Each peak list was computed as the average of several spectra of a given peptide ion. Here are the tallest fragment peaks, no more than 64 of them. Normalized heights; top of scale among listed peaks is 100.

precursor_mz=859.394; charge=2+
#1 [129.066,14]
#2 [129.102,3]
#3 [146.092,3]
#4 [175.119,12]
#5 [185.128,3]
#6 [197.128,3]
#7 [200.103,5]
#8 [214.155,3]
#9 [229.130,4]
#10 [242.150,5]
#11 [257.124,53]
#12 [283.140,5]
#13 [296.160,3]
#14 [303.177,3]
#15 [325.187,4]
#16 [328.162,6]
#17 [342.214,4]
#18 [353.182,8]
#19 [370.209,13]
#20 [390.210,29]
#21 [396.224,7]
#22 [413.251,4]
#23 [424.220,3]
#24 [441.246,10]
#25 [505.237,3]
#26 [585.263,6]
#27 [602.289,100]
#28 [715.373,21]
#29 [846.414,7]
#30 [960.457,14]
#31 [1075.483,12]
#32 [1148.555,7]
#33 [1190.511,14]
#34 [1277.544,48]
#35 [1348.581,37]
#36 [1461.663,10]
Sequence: GAQLASDDNMLPDSQR [very high]
PTMs: none | Share of listed intensity explained: 92% | Cleavages seen: 14 of 15 | From protein: Outer membrane usher protein FimD (fimD, P30130)
Fragment annotation: y5 = 602.289 | b3 = 257.124 | y11 = 1277.544 | y12 = 1348.581 | y3 = 390.210 | y6 = 715.373 | y8 = 960.457 | y10 = 1190.511 | b2 = 129.066 | b4 = 370.209 | y9 = 1075.483 | y1 = 175.119 | y13 = 1461.663 | b5 = 441.246 | b4-NH3 = 353.182 | y7 = 846.414 | y5-NH3 = 585.263 | int. QL = 242.150 | int. AQ = 200.103 | a5 = 413.251 | a4 = 342.214 | a3 = 229.130 | int. QL-CO = 214.155 | y4 = 505.237 | b5-NH3 = 424.220 | y2 = 303.177 | int. LA = 185.128

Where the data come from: Sample species: Escherichia coli. The experiment used HCD for fragmentation.